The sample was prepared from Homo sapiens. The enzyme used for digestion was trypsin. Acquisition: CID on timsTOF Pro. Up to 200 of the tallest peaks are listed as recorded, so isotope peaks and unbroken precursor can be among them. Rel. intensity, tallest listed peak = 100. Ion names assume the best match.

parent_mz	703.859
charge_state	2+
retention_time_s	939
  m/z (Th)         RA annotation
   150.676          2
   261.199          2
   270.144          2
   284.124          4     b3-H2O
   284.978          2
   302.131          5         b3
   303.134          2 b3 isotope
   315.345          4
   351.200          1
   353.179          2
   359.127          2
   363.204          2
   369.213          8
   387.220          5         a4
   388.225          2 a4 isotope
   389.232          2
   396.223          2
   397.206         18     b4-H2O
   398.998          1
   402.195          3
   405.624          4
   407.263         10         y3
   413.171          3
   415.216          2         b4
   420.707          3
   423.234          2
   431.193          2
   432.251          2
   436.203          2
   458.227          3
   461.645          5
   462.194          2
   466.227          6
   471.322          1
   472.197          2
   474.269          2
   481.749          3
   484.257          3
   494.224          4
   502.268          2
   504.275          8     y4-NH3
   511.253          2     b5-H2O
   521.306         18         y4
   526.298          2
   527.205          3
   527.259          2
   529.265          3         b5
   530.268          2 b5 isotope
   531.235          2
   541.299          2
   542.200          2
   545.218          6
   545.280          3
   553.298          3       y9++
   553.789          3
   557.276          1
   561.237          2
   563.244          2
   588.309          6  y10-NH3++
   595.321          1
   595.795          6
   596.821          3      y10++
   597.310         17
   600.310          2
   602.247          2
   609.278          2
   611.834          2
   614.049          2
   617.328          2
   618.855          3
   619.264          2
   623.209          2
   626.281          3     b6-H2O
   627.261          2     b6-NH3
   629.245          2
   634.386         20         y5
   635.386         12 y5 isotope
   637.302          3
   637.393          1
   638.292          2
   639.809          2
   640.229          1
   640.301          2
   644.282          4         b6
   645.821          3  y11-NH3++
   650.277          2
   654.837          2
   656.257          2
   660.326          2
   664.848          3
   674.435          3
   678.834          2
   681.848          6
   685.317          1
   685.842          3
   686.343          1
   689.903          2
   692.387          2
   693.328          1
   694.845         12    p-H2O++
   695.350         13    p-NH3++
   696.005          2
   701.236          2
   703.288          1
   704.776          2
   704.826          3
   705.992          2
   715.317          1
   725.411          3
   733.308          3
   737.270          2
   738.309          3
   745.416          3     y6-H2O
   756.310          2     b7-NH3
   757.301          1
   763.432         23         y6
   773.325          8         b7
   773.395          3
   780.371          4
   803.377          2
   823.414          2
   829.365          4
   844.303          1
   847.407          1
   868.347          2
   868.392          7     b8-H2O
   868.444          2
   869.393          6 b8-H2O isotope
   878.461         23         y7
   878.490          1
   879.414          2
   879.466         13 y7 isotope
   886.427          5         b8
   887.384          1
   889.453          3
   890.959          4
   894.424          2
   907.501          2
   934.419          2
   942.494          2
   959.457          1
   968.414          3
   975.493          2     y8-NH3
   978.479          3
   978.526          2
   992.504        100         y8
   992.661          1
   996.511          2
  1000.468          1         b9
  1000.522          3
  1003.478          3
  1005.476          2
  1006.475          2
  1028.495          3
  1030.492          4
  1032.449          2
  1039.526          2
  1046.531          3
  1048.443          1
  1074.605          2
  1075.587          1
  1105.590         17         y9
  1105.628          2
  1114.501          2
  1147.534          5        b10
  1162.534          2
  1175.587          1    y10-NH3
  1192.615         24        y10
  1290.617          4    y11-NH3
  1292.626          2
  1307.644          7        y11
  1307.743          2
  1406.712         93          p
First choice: VDSLNDEINFLK, 99%
Mods: none
Formula: C62H99N15O22
Intensity explained: 62%
Backbone bonds with an ion: 10 of 11
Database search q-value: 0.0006
Protein: Keratin, type II cytoskeletal 4 (KRT4, P19013)
Protein positions: 262-273
Species: Homo sapiens
Precursor neutral mass: 1405.703 Da
Order taken from the database: L11-K12